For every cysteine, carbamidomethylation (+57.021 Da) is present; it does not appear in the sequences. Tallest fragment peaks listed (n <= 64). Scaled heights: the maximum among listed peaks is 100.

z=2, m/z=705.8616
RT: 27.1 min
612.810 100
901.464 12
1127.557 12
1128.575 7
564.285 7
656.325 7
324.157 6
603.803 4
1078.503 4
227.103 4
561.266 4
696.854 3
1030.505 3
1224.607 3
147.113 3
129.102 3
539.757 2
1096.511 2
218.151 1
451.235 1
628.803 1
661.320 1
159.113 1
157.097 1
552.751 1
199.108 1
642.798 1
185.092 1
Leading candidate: VSPPEPEKEEAAK [99%]
Molecular formula: C61H99N15O23
Monoisotopic mass: 1409.7038 Da
Precursor mass error: +3.4 ppm
Share of listed intensity explained: 88%
Species: Homo sapiens
Precursor neutral mass: 1409.709 Da
Peaks accounted for:
y1 147.113
y2 218.151
y8 901.464
y8++ 451.235
y9 1030.505
y10 1127.557
y10++ 564.285
y11 1224.607
y11++ 612.810
y12++ 656.325
y1-H2O 129.102
y11-H2O++ 603.803
a2 159.113
parent-H2O++ 696.854
internal SP-CO 157.097
internal SP 185.092
internal PE-CO 199.108
internal PE 227.103
internal PPE 324.157

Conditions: In terms of species, the sample is from Homo sapiens. The method of fragmentation was HCD.